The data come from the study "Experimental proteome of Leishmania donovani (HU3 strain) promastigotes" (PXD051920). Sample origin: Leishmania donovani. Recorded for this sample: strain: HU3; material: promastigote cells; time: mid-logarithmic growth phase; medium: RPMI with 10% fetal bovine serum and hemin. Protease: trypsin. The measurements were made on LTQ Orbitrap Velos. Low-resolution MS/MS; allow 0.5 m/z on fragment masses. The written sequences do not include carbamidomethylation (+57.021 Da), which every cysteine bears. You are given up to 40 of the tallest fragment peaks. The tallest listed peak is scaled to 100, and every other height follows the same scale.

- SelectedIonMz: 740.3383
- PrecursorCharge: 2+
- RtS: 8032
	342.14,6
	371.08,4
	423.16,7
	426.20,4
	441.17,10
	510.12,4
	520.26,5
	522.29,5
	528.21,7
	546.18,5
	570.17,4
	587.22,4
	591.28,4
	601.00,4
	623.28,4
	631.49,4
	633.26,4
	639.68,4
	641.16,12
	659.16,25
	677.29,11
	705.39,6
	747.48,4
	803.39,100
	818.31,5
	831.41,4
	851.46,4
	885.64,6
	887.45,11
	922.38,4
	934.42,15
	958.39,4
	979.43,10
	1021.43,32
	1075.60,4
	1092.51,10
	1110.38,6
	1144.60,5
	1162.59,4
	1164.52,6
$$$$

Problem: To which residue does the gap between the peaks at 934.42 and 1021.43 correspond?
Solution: The two peaks differ by 87.01; this matches serine (S), residue mass 87.03.

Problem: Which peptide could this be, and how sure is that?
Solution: GGSWASMPDAEIMK, probability 99%

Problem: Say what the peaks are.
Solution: 371.08 (b4-NH3), 441.17 (b5-H2O), 520.26 (y4), 528.21 (b6-H2O), 546.18 (b6), 591.28 (y5), 659.16 (b7-H2O), 677.29 (b7), 803.39 (y7), 934.42 (y8), 1021.43 (y9), 1092.51 (y10)

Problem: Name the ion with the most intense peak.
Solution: The annotation at m/z 803.39 is y7, which stands for the last 7 residues (PDAEIMK), charge 1+.

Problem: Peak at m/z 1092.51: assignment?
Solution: The peak at m/z 1092.51 comes from y10, that is, the last 10 residues (ASMPDAEIMK), charge 1+.

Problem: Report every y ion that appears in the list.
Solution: y4, y5, y7, y8, y9 and y10.